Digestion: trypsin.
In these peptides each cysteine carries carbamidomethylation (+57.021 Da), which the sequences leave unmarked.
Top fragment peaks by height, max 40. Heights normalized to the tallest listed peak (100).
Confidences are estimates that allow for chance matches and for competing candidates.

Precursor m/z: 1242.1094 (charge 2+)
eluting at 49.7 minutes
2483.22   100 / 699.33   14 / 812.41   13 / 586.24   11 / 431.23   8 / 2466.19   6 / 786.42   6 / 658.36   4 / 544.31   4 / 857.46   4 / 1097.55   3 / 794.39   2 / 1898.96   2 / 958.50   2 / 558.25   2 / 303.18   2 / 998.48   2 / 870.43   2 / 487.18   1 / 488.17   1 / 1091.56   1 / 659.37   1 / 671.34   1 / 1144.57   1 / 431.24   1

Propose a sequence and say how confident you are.
DADGQVIIGEVNQDATAQNIQQR
Posterior probability: 99%

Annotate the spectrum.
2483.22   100 [?] / 699.33   14 [b7] / 812.41   13 [b8] / 586.24   11 [b6] / 431.23   8 [y3] / 2466.19   6 [?] / 786.42   6 [y6] / 658.36   4 [y5] / 544.31   4 [y4] / 857.46   4 [y7] / 1097.55   3 [b11] / 794.39   2 [b8-H2O] / 1898.96   2 [?] / 958.50   2 [y8] / 558.25   2 [a6] / 303.18   2 [y2] / 998.48   2 [b10] / 870.43   2 [?] / 487.18   1 [b5] / 488.17   1 [?] / 1091.56   1 [y20^2] / 659.37   1 [?] / 671.34   1 [a7] / 1144.57   1 [y10] / 431.24   1 [?]

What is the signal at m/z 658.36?
m/z 658.36: y5, the last 5 residues (NIQQR), charge 1+.

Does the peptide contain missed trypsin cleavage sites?
None were missed.

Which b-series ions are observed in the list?
b5, b6, b7, b8, b10 and b11.